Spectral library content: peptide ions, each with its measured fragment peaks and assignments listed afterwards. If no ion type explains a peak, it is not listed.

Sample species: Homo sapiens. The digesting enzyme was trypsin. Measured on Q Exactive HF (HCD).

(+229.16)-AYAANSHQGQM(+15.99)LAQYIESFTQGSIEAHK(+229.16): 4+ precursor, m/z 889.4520
110.072 [100] (imm(H))
120.081 [20] (imm(F))
136.076 [48] (imm(Y))
186.087 [5] (int AN)
200.103 [6] (int AQ)
212.103 [5] (int TQ-18)
230.114 [5] (int TQ)
230.170 [51] (whole tag)
243.134 [5] (int IE)
257.171 [9] (y2^2+)
301.207 [5] (b1)
376.276 [56] (y1)
464.271 [6] (b2)
472.744 [5] (b7^2+)
513.335 [35] (y2)
535.308 [9] (b3)
536.772 [14] (b8^2+)
565.284 [9] (b9^2+)
584.372 [24] (y3)
606.345 [9] (b4)
629.313 [22] (b10^2+)
695.402 [5] (y4-18)
702.830 [23] (b11^2+)
713.414 [21] (y4)
720.388 [15] (b5)
759.372 [19] (b12^2+)
794.891 [17] (b13^2+)
807.421 [18] (b6)
826.498 [7] (y5)
850.409 [5] (b14-17^2+)
858.920 [25] (b14^2+)
913.530 [6] (y6)
916.484 [5] (a7)
940.451 [7] (b15^2+)
944.479 [13] (b7)
970.553 [19] (y7)
1072.540 [6] (b8)
1081.582 [7] (y8-17)
1199.658 [7] (y9)
Assignment confidence: confident

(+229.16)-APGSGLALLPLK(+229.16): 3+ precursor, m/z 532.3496
143.118 [1] (int GL-28)
157.134 [3] (int LA-28)
171.113 [1] (int GL)
183.149 [14] (int LP-28)
185.128 [3] (int LA)
211.144 [4] (int LP)
230.170 [35] (whole tag)
242.113 [1] (int PGS)
273.212 [7] (a1)
293.710 [12] (y3^2+)
299.135 [2] (int PGSG)
301.207 [24] (b1)
359.249 [2] (y1-17)
376.276 [69] (y1)
412.219 [3] (int PGSGL)
455.281 [2] (b3)
483.256 [6] (int PGSGLA)
489.360 [35] (y2)
514.318 [1] (a4)
524.303 [3] (b4-18)
542.314 [5] (b4)
568.403 [2] (y3-18)
571.340 [3] (a5)
581.325 [3] (b5-18)
586.413 [100] (y3)
599.335 [97] (b5)
684.425 [17] (a6)
694.409 [1] (b6-18)
699.497 [7] (y4)
712.419 [65] (b6)
755.461 [11] (a7)
783.457 [83] (b7)
868.546 [5] (a8)
896.541 [16] (b8)
Assignment confidence: confident

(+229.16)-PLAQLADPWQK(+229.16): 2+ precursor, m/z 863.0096
159.092 [5] (imm(W))
230.170 [100] (whole tag)
327.223 [1] (b1)
376.276 [28] (y1)
412.198 [3] (int PWQ)
412.312 [11] (a2)
440.307 [16] (b2)
483.349 [3] (a3)
486.324 [1] (y2-18)
487.308 [4] (y2-17)
504.334 [10] (y2)
511.344 [18] (b3)
611.408 [4] (a4)
639.403 [20] (b4)
690.415 [4] (y3)
724.494 [3] (a5)
752.487 [10] (b5)
787.466 [45] (y4)
823.523 [4] (b6)
902.494 [2] (y5)
921.531 [1] (b7-17)
938.551 [19] (b7)
973.531 [2] (y6)
Assignment confidence: confident

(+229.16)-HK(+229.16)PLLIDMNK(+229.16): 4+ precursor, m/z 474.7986
110.072 [34] (imm(H))
183.149 [8] (int PL-28)
184.118 [7] (b1^2+)
211.144 [5] (int PL)
229.118 [2] (int ID)
230.170 [100] (whole tag)
242.167 [3] (b2^3+)
274.518 [6] (b3^3+)
312.213 [5] (b4^3+)
339.234 [5] (a1)
362.747 [79] (b2^2+)
367.229 [14] (b1)
376.276 [39] (y1)
411.274 [9] (b3^2+)
467.816 [72] (b4^2+)
490.319 [43] (y2)
524.358 [34] (b5^2+)
568.402 [2] (int K(+229.16)PL)
580.899 [3] (b6^2+)
604.332 [2] (y3-17)
621.359 [16] (y3)
638.413 [19] (b7^2+)
719.359 [3] (y4-17)
724.487 [3] (b2)
736.386 [14] (y4)
Assignment confidence: confident

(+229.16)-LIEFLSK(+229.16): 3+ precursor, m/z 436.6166
120.081 [82] (imm(F))
230.170 [43] (whole tag)
315.259 [19] (a1)
343.254 [53] (b1)
376.276 [29] (y1)
428.343 [9] (a2)
445.297 [2] (y2-18)
456.338 [47] (b2)
463.307 [96] (y2)
557.386 [20] (a3)
576.392 [11] (y3)
585.381 [100] (b3)
704.454 [14] (a4)
723.459 [1] (y4)
732.449 [17] (b4)
Assignment confidence: confident

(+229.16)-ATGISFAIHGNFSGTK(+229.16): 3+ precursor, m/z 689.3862
110.072 [100] (imm(H))
120.081 [39] (imm(F))
167.093 [4] (int HG-28)
172.072 [2] (int GN)
185.127 [1] (int AI)
195.088 [16] (int HG)
207.113 [2] (int SF-28)
223.155 [2] (int IH-28)
230.170 [40] (whole tag)
235.108 [2] (int SF)
251.150 [4] (int IH)
273.212 [5] (a1)
301.207 [10] (b1)
306.145 [2] (int SFA)
308.172 [2] (int IHG)
309.130 [5] (int HGN)
322.187 [1] (int AIH)
374.260 [1] (a2)
376.276 [20] (y1)
402.255 [6] (b2)
441.266 [1] (b3-18)
456.199 [2] (int HGNF)
459.276 [15] (b3)
477.324 [8] (y2)
529.783 [2] (y8-18^2+)
530.274 [2] (y8-17^2+)
534.345 [19] (y3)
538.788 [4] (y8^2+)
544.366 [10] (a4)
564.325 [2] (b9^2+)
572.361 [25] (b4)
592.836 [2] (b10^2+)
603.366 [3] (y4-18)
621.377 [26] (y4)
631.398 [3] (a5)
641.382 [25] (b5-18)
659.393 [45] (b5)
750.434 [2] (y5-18)
768.445 [15] (y5)
778.466 [14] (a6)
788.450 [17] (b6-18)
806.461 [42] (b6)
849.503 [9] (a7)
859.488 [2] (b7-18)
865.461 [3] (y6-17)
877.498 [77] (b7)
882.488 [12] (y6)
921.498 [3] (y7-18)
922.485 [4] (y7-17)
939.510 [30] (y7)
962.587 [5] (a8)
990.582 [22] (b8)
1058.560 [2] (y8-18)
1059.546 [1] (y8-17)
1076.568 [7] (y8)
Assignment confidence: confident